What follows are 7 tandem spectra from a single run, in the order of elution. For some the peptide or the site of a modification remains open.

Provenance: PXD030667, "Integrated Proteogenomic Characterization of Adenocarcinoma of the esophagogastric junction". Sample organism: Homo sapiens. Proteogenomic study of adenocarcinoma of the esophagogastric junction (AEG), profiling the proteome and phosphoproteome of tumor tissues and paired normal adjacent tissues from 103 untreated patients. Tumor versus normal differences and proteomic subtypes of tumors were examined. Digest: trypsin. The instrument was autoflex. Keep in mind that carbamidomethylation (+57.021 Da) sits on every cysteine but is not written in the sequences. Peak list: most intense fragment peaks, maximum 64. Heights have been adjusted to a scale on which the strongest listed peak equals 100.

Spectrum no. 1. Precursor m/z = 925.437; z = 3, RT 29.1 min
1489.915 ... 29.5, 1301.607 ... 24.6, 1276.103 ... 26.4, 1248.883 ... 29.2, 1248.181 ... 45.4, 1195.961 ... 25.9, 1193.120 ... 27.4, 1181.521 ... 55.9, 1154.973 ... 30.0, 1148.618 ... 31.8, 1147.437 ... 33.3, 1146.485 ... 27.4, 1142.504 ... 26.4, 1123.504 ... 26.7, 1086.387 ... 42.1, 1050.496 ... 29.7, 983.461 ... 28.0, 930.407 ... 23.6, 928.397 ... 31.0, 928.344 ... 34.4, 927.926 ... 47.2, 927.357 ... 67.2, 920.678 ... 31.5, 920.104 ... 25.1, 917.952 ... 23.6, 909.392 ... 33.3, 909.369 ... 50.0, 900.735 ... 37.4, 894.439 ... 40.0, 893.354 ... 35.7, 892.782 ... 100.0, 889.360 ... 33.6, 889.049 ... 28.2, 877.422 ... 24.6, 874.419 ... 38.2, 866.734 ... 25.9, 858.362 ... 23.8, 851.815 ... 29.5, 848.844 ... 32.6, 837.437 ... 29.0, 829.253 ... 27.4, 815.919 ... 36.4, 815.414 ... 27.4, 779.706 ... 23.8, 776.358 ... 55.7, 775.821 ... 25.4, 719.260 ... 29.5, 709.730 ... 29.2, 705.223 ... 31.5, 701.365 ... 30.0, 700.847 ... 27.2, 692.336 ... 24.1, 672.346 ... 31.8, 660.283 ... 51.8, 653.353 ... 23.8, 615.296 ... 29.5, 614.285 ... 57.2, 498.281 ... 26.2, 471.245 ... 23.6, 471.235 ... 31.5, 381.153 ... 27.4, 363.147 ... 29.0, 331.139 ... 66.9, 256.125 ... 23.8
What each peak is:
- y13++, 672.346
- y14++ +G, 700.847
- y17++ +TGA, 815.414
- y24++, 1148.618
- y14-NH3++, 692.336
- b4-H3PO4, 381.153
- b9-H3PO4, 877.422
- b21-H3PO4++, 894.439
- precursor-H3PO4+++, 892.782
- y17++ isotope, 815.919
Potential peptides:
1. S[+79.9663]HSSPASLQLGTGAGAAGSPAQQHAHLR 0.35
2. SHSS[+79.9663]PASLQLGTGAGAAGSPAQQHAHLR 0.20
Same sequence; the site is what is uncertain.

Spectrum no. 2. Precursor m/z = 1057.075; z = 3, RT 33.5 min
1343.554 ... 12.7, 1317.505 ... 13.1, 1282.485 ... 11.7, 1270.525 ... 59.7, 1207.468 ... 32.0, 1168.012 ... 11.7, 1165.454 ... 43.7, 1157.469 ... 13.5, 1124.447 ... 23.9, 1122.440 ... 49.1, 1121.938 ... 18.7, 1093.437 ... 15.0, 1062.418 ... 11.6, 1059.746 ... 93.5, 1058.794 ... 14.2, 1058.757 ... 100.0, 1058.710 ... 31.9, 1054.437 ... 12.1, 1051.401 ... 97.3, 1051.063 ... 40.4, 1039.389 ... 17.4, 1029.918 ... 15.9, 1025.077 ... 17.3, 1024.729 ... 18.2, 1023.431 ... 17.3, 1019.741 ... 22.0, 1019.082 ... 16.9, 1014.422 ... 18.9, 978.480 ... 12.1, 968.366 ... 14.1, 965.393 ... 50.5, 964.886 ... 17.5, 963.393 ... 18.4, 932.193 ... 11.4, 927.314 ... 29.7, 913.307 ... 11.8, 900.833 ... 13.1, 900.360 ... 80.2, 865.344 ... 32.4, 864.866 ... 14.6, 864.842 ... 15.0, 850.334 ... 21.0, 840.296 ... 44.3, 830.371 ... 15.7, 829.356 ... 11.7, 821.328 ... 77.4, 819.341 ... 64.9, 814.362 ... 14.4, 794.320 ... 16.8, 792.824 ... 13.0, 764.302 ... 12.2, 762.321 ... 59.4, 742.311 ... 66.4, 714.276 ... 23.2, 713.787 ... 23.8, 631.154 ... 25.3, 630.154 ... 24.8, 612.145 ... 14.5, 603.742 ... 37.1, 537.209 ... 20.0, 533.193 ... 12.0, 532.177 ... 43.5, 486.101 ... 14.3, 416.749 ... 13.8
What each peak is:
- y4, 537.209
- y7 +PGA, 762.321
- y8 +G, 819.341
- y10 +GS, 963.393
- y13++ +GGE, 603.742
- y15++ +GY, 713.787
- y16++ +T, 764.302
- y17++ +G, 792.824
- y18++ +G, 821.328
- y19++ +S, 864.842
- y20++ +A, 900.360
- y21++ +E, 964.886
- y24++ +GAE, 1093.437
- y25++ +G, 1121.938
- y26++ +S, 1165.454
- y28++ +PL, 1270.525
- b4, 486.101
- b6 +GS, 630.154
- b8 +PL, 840.296
- b9 +S, 927.314
- b6-H3PO4, 532.177
- b6-H2O, 612.145
- b8-H3PO4, 742.311
- b9-H3PO4, 829.356
- b12-H3PO4, 1014.422
- b15-H3PO4, 1343.554
- precursor-H2O+++, 1051.063
- precursor-NH3+++, 1051.401
- y25++ isotope, 1122.440
Potential peptides:
1. SAS[+79.9663]CGSPLSGGAEEASGGTGYGGEGSGPGASDCR 0.55
2. SASCGS[+79.9663]PLSGGAEEASGGTGYGGEGSGPGASDCR 0.40
Same sequence; the site is what is uncertain.
Taxon: Homo sapiens

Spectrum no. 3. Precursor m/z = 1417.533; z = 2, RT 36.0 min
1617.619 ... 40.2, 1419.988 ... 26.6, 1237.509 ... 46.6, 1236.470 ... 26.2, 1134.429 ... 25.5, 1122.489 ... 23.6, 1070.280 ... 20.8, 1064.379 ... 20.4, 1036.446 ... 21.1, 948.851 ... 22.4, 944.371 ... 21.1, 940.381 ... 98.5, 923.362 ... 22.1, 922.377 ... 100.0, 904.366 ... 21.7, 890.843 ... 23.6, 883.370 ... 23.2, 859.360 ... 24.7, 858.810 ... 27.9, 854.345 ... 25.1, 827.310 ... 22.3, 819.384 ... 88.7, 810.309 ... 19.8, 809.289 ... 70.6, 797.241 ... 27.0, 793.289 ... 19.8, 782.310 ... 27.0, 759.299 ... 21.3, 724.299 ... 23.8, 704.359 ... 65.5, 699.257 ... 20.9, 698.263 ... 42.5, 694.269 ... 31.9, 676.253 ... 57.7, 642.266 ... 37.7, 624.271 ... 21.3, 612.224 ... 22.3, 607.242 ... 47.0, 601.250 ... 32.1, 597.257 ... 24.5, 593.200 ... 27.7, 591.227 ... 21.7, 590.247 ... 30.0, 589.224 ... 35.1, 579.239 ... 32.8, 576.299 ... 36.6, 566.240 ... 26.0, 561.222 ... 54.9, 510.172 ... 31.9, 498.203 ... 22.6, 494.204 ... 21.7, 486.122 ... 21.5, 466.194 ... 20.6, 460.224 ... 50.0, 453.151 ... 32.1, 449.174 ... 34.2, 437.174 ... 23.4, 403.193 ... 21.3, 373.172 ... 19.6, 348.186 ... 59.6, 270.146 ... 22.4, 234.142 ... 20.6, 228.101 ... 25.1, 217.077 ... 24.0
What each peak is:
- y2 +SK, 234.142
- y3 +N, 348.186
- y5 +VE, 576.299
- y6 +Q, 704.359
- y7 +D, 819.384
- y10 +SSE, 1122.489
- y11 +D, 1237.509
- b8, 827.310
- b9 +L, 940.381
- b6-H2O, 607.242
- b7-H2O, 694.269
- b8-H2O, 809.289
- b9-H2O, 922.377
Potential peptides:
1. ESTGSYSDLYPDS[+79.9663]DDSSEDQVENSK 0.85
Elemental formula: C111H165N28O57P
Backbone bonds with an ion: 9 of 24
Taxon: Homo sapiens

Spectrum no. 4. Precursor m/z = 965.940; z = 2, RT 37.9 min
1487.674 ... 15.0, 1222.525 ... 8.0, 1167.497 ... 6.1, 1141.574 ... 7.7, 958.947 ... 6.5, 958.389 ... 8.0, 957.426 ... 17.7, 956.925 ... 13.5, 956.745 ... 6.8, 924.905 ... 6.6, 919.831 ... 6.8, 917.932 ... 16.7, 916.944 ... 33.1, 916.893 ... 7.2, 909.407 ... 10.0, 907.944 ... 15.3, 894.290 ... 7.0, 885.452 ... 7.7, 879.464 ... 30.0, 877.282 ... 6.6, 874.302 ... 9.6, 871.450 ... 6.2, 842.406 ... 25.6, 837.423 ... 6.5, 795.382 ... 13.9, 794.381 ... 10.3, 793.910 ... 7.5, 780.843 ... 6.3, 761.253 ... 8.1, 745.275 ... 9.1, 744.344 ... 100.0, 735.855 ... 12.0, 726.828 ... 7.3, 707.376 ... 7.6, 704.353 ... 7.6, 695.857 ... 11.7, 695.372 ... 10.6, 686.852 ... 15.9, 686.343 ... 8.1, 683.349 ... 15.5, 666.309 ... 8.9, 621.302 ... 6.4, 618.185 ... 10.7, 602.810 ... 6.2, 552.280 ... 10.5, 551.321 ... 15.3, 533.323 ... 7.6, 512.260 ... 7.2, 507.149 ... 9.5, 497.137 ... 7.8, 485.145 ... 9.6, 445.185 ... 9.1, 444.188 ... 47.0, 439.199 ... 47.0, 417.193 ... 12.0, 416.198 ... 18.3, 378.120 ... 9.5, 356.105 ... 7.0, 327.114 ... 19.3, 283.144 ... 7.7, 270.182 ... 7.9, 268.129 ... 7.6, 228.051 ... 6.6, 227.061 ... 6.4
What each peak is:
- y5, 551.321
- y7 +GS, 695.372
- y9 +PS, 879.464
- y15, 1487.674
- y15++, 744.344
- y17++ +PV, 842.406
- b4, 444.188
- b3-H2O, 327.114
- precursor-H3PO4++, 916.944
- precursor-H2O++, 956.925
- precursor-NH3++, 957.426
Potential peptides:
1. CSPVPGLSSS[+79.9663]PSGSPLHGK 0.55
2. CSPVPGLS[+79.9663]SSPSGSPLHGK 0.15
3. CSPVPGLSS[+79.9663]SPSGSPLHGK 0.15
Same sequence; the site is what is uncertain.
Taxon: Homo sapiens

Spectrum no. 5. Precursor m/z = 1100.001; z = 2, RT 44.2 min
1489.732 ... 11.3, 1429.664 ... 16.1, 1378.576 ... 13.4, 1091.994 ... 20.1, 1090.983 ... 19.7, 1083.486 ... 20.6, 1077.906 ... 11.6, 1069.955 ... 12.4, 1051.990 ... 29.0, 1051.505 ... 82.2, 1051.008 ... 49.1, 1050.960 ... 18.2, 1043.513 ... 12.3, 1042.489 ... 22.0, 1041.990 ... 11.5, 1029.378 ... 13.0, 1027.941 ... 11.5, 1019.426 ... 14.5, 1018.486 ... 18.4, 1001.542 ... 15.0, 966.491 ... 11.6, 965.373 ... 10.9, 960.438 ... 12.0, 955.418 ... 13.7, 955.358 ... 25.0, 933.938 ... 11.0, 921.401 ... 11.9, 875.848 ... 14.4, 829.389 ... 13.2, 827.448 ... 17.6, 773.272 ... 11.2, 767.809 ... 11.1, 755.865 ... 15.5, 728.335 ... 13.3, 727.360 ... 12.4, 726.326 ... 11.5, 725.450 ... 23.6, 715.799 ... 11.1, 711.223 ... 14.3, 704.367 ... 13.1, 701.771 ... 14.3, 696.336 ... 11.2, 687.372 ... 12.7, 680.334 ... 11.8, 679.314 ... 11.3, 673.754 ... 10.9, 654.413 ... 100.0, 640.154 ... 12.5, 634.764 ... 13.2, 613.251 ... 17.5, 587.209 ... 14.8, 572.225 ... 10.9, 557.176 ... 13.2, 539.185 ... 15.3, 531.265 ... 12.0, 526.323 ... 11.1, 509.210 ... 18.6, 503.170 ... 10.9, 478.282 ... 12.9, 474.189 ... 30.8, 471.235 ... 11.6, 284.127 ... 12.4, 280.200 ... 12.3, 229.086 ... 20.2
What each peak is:
- y6, 654.413
- y7 +A, 725.450
- b5, 539.185
- b7 +GD, 711.223
- b9 +IM, 955.358
- b15++, 773.272
- b7-H3PO4, 613.251
- b8-H3PO4, 726.326
- b19-H3PO4++, 921.401
- precursor-H3PO4++, 1051.008
- precursor-H2O++, 1090.983
- precursor-H3PO4++ isotope, 1051.505
Potential peptides:
1. KAGS[+79.9663]DGDIMDSSTEAPPISIK 0.90
Elemental formula: C88H148N23O38PS
Backbone bonds with an ion: 5 of 20
Taxon: Homo sapiens

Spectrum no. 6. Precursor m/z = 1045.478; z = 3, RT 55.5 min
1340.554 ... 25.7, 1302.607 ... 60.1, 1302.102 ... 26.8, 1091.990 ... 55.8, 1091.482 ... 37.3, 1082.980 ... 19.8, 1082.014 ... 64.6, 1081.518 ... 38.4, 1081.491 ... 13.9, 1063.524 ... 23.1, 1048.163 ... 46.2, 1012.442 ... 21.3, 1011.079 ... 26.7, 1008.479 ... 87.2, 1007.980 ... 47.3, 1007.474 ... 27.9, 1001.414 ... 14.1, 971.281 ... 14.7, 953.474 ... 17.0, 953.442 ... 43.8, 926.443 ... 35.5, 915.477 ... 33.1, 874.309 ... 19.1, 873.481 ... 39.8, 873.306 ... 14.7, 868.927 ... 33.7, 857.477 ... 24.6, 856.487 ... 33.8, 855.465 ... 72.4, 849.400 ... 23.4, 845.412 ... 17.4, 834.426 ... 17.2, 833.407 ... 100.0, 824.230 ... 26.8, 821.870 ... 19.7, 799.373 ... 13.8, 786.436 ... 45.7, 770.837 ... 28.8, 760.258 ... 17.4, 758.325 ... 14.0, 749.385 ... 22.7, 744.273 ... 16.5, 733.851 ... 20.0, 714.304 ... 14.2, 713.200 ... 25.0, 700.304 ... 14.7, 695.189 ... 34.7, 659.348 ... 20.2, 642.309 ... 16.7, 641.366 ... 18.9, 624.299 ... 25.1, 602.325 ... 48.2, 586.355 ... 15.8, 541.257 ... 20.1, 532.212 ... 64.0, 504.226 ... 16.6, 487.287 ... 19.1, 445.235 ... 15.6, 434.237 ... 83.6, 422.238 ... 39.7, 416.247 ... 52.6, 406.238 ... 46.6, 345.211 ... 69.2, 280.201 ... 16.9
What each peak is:
- y3 +PTK, 345.211
- y4 +A, 416.247
- y5 +A, 487.287
- y6 +V, 586.355
- y8 +AE, 786.436
- y9 +E, 915.477
- y12 +S[+79.9663]EE, 1340.554
- y13++ +S, 714.304
- y14++ +L, 770.837
- y20++, 1091.482
- y25++, 1302.102
- b5, 532.212
- b7 +PA, 700.304
- b10 +GPV, 953.442
- y20-NH3++, 1082.980
- b5-H3PO4, 434.237
- b7-H3PO4, 602.325
- b8-H3PO4, 659.348
- b10-H3PO4, 855.465
- PAGPV internal, 422.238
- PSQDI internal, 541.257
- PVPSQD internal, 624.299
- PSQDIT internal, 642.309
- y20++ isotope, 1091.990
- y25++ isotope, 1302.607
Potential peptides:
1. GS[+79.9663]PPLPAGPVPSQDITLSS[+79.9663]EEEAEVAAPTK 0.70
2. GS[+79.9663]PPLPAGPVPSQDITLS[+79.9663]SEEEAEVAAPTK 0.15
Same sequence; the site is what is uncertain.
Taxon: Homo sapiens

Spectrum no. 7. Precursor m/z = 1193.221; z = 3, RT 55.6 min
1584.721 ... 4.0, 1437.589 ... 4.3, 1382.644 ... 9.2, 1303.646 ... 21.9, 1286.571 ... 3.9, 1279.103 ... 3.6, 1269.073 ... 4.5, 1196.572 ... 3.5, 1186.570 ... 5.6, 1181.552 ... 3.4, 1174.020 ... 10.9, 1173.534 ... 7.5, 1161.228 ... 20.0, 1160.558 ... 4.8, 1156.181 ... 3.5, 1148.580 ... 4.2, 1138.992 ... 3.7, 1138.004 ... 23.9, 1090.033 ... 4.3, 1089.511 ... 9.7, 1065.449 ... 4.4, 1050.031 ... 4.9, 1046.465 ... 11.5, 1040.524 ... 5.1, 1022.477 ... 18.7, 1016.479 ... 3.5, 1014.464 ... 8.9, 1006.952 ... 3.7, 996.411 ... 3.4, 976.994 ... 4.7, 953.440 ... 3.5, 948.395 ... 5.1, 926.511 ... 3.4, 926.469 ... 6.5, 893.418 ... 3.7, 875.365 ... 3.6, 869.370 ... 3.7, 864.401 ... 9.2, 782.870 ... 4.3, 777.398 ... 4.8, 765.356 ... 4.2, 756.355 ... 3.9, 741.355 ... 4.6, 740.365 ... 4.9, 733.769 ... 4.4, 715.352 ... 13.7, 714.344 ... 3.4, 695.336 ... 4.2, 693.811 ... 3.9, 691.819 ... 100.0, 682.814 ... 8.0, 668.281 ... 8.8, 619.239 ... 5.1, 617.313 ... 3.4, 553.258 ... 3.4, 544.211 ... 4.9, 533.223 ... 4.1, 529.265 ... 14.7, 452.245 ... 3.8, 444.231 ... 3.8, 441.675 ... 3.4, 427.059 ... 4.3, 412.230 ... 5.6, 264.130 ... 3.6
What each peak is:
- y4, 529.265
- y5 +W, 715.352
- y8 +PSD, 1014.464
- y12, 1382.644
- y12++, 691.819
- y13++ +F, 765.356
- y15++ +PT, 864.401
- y20++, 1138.004
- y21++ +A, 1173.534
- b11, 1022.477
- b14 +PLA, 1303.646
- y12-H2O++, 682.814
- y13-H2O++, 756.355
- precursor-H3PO4+++, 1160.558
- PPSSPS internal, 553.258
Potential peptides:
1. APELPSGSGPEPLAPSPVS[+79.9663]PTFPPSSPSDWPQER 0.60
2. APELPSGSGPEPLAPS[+79.9663]PVSPTFPPSSPSDWPQER 0.30
Same sequence; the site is what is uncertain.
Taxon: Homo sapiens